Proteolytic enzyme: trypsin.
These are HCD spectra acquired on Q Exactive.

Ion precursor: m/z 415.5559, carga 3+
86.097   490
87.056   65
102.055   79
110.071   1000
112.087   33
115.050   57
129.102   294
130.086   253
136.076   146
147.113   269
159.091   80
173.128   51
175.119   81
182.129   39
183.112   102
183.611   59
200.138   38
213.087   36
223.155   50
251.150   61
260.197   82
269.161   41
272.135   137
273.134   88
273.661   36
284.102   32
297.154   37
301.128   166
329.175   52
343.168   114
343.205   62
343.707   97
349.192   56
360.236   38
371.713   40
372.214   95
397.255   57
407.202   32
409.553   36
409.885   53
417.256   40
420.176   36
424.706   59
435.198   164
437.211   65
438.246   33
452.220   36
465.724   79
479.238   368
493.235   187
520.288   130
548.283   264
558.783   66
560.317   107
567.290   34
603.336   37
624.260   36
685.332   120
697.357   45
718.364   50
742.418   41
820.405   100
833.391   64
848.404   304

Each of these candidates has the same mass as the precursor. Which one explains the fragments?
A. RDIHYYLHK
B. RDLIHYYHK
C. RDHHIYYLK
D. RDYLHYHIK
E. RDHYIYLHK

Choose D, RDYLHYHIK.

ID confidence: 99%
Peak assignments: 147.113 -> y1 +K, 260.197 -> y2 +I, 397.255 -> y3 +H, 560.317 -> y4 +Y, 349.192 -> y5++ +H, 272.135 -> b2 +RD, 435.198 -> b3 +Y, 548.283 -> b4 +L, 848.404 -> b6 +HY, 424.706 -> b6++, 493.235 -> b7++ +H, 129.102 -> y1-H2O, 130.086 -> y1-NH3, 407.202 -> a3, 520.288 -> a4, 820.405 -> a6, 409.553 -> precursor-H2O+++, 223.155 -> internal-LH-CO, 251.150 -> internal-LH, 273.134 -> internal-HY-CO, 301.128 -> internal-HY, 86.097 -> immonium L/I, 110.071 -> immonium H, 112.087 -> immonium R-NH3, 136.076 -> immonium Y, 409.885 -> precursor-H2O+++ iso1